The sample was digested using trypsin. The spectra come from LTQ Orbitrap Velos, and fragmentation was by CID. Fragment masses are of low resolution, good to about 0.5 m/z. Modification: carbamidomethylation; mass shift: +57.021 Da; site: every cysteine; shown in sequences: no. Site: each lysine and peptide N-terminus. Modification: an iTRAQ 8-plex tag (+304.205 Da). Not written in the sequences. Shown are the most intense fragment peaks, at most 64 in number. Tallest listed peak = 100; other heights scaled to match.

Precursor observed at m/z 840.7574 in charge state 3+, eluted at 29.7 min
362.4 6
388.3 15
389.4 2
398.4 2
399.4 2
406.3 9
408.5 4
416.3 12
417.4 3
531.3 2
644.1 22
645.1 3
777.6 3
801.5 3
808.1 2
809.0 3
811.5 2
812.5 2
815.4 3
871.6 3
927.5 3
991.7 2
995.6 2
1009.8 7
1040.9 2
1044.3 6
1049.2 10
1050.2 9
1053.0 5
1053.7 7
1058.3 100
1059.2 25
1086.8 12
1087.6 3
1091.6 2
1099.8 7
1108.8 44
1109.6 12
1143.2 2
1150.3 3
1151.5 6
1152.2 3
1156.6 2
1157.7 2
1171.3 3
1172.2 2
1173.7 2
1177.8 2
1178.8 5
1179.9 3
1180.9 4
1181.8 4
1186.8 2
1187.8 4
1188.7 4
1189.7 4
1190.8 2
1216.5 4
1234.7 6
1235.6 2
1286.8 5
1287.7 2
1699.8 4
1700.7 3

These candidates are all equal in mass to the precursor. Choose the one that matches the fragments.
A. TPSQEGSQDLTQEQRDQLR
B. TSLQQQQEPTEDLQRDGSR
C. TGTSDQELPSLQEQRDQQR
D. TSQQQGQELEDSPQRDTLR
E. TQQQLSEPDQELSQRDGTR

A = TPSQEGSQDLTQEQRDQLR. Matched b and y fragment ions: 15 for A, 5 for B, 7 for C, 6 for D and 7 for E.

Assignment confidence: 0.99
Assignments: 416.3 (y3); 531.3 (y4); 815.4 (y6); 408.5 (y6²⁺); 1286.8 (y10); 644.1 (y10²⁺); 809.0 (y13²⁺); 1009.8 (y17²⁺); 1058.3 (y18²⁺); 406.3 (b1); 1234.7 (b9); 1053.0 (b16²⁺); 398.4 (y3-H2O); 927.5 (y7-NH3); 1049.2 (y18-H2O²⁺); 417.4 (y3 13C); 1235.6 (b9 13C); 1287.7 (y10 13C)